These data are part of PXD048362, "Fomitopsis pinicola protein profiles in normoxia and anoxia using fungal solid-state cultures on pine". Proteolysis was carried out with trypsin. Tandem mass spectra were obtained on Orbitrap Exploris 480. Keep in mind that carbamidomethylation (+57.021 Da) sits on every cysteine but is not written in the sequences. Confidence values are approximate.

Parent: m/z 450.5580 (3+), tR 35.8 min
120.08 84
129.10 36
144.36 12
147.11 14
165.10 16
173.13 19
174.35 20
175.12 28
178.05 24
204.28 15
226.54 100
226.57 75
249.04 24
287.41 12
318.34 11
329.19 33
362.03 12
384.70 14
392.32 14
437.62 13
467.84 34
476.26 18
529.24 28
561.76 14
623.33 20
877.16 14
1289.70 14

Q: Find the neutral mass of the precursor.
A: 1348.652 Da, the result of (m/z minus 1.00728) times 3.

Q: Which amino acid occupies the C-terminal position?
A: R = arginine.

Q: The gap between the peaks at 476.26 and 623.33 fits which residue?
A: Subtraction gives 147.07, which matches the residue mass of phenylalanine (F) (147.07).

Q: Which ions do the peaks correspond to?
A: 120.08 = imm(F) | 165.10 = y3^2 | 175.12 = y1 | 329.19 = y3 | 476.26 = y4 | 529.24 = b4 | 623.33 = y5

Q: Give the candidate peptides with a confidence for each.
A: ERQDPTFFPGR
Match probability: 0.99

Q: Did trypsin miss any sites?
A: Cleavage was missed after R2, for a total of 1.